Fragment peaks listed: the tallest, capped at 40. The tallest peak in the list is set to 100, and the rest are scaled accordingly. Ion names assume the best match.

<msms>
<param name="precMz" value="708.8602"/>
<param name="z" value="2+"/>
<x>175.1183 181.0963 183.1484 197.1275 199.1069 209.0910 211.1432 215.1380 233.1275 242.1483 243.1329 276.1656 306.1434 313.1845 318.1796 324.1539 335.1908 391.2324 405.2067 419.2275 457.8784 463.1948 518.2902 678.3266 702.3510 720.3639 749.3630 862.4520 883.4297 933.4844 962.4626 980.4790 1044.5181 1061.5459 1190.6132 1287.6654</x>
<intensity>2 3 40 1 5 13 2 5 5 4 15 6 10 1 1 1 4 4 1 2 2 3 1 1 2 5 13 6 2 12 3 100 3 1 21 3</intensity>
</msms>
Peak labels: 175.12 y1 | 183.15 internal-PI-CO | 199.11 a2 | 209.09 b2-H2O | 211.14 internal-PI | 215.14 internal-LE-CO | 243.13 internal-LE | 276.17 y2 | 306.14 b3-H2O | 324.15 b3 | 405.21 y3 | 419.23 b4-H2O | 463.19 internal-PYW(ox) | 518.29 y4 | 702.35 y5-H2O | 720.36 y5 | 883.43 y6 | 962.46 y7-H2O | 980.48 y7 | 1190.61 y9 | 1287.67 y10
Proposed sequence: EPPIPYW(ox)LETR [highly likely]
PTMs: oxidation on W7 | Molecular formula: C67H97N15O19 | Precursor mass error: -1.9 ppm | Intensity explained: 80% | Precursor neutral mass: 1415.706 Da | Order not fixed by the main ion series: none

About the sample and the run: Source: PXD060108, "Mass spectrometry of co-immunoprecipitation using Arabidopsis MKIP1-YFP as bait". organism=Arabidopsis thaliana. Recorded for this sample: strain: Col-0; extract: anti-YFP co-immunoprecipitate. Proteins were digested with trypsin. Data acquired on Q Exactive. Charge deconvolution was applied to those fragments whose charge was readable.